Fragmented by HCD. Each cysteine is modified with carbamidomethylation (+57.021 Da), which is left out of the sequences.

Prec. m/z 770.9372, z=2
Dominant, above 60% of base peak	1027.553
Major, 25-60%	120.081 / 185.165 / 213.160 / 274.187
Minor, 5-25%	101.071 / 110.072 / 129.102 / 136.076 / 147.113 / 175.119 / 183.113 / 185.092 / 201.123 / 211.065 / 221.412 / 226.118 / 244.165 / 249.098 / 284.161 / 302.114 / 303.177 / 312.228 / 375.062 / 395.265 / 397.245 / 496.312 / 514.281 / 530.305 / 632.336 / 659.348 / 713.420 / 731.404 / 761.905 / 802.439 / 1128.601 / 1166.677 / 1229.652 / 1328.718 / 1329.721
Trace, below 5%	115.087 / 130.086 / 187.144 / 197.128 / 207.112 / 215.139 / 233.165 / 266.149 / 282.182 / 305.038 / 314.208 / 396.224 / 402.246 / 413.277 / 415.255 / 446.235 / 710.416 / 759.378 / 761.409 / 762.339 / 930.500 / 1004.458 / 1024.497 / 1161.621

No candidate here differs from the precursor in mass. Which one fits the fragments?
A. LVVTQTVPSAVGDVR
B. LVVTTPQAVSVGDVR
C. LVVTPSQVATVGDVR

Option B.

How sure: high
Matched peaks:
101.071	imm. Q
175.119	y1
183.113	internal VT-H2O
185.165	a2
201.123	internal VT
213.160	b2
226.118	internal PQ
274.187	y2
312.228	b3
395.265	b4-H2O
396.224	internal PQAV
413.277	b4
446.235	y4
496.312	b5-H2O
514.281	y10++
632.336	y6
731.404	y7
802.439	y8
930.500	y9
1027.553	y10
1128.601	y11
1229.652	y12
1328.718	y13
1329.721	y13 isotope